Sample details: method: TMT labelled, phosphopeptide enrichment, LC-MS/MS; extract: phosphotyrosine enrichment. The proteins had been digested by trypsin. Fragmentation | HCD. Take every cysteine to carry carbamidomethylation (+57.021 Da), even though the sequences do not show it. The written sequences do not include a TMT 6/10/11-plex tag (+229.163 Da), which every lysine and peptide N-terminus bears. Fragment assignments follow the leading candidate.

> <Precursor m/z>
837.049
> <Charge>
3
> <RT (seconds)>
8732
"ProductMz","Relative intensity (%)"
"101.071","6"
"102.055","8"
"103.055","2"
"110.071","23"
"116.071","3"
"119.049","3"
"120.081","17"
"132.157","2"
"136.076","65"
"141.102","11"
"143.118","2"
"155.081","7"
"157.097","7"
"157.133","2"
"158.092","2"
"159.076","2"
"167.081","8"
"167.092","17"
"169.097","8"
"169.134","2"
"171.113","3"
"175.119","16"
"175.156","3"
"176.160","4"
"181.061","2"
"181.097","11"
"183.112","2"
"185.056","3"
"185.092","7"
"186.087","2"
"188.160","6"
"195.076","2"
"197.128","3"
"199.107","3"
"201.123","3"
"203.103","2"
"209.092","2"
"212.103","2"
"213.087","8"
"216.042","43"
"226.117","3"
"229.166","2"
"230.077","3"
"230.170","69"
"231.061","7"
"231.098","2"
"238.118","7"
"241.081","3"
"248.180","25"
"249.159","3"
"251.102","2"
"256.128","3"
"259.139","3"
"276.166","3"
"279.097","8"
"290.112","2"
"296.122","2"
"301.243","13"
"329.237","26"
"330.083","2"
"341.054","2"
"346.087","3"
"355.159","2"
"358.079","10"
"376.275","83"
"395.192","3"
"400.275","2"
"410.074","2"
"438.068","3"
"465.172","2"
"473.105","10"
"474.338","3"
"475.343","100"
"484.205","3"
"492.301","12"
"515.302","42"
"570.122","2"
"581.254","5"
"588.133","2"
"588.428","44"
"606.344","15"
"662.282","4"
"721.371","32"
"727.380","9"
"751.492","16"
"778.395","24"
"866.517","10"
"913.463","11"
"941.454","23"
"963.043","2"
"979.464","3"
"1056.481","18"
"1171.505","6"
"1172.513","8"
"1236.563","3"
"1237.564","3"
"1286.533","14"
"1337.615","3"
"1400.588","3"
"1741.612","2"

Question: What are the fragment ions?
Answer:
  376.275 y1
  475.343 y2
  588.428 y3
  751.492 y4
  866.517 y5
  329.237 b1
  492.301 b2
  606.344 b3
  721.371 b4
  778.395 b5
  941.454 b6
  1056.481 b7
  1171.505 b8
  1286.533 b9
  1400.588 b10
  1741.612 b12-NH3
  301.243 a1
  913.463 a6
  230.077 ND internal
  231.061 DD internal
  251.102 YD-CO internal
  279.097 YD internal
  330.083 NY(+79.97)-CO internal
  346.087 DDD internal
  358.079 NY(+79.97) internal
  473.105 DNY(+79.97) internal
  588.133 DDNY(+79.97) internal
  136.076 Y immonium
  216.042 Y(ph) immonium
  230.170 tag ion
  1172.513 b8 13C

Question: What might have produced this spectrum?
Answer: VYNDGYDDDNY(+79.97)DYIVK
Reliability: confident
Close rivals: nothing close